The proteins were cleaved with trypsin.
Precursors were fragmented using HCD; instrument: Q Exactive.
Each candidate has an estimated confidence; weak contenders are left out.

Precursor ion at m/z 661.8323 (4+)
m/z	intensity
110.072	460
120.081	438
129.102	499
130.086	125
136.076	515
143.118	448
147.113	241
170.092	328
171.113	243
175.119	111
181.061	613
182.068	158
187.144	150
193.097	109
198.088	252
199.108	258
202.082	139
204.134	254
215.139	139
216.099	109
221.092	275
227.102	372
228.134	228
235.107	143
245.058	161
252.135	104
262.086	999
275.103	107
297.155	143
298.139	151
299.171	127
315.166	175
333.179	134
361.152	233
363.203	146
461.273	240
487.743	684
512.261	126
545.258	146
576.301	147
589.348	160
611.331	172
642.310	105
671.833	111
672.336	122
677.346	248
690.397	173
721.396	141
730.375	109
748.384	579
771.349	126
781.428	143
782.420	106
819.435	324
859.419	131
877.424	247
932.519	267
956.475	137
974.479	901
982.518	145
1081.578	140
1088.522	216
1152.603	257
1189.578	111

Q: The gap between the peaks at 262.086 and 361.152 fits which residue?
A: For a gap of 99.066, the match is valine (V), with residue mass 99.068.

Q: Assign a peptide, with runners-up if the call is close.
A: NM(ox)VFNLHVGISNLTNPEATDKEGK
Confidence in the match: very high

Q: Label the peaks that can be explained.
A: 110.072 imm(H), 120.081 imm(F), 129.102 y(1)-H2O, 130.086 y(1)-NH3, 143.118 internal GI-CO, 147.113 y(1), 171.113 internal GI, 187.144 internal LT-CO, 198.088 b(2)-CH4SO, 199.108 internal PE-CO, 202.082 internal SN, 204.134 y(2), 215.139 internal LT, 216.099 internal TN, 227.102 internal PE, 228.134 internal NL, 245.058 b(2)-NH3, 262.086 b(2), 297.155 b(3)-CH4SO, 298.139 internal PEA, 315.166 y(3)-H2O, 333.179 y(3), 361.152 b(3), 461.273 y(4), 487.743 y(9)++, 512.261 internal FNLH, 576.301 y(5), 642.310 internal PEATDK, 671.833 b(12)++, 672.336 b(12)++ isotope, 677.346 y(6), 730.375 y(7)-H2O, 748.384 y(7), 859.419 y(8)-H2O, 877.424 y(8), 956.475 y(9)-H2O, 974.479 y(9), 1088.522 y(10), 1189.578 y(11)

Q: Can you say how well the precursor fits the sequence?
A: Calculated m/z: 661.8313; error: +1.4 ppm.

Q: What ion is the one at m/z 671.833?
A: For m/z 671.833, the assignment is b(12)++: the first 12 residues (NMVFNLHVGISN), charge 2+.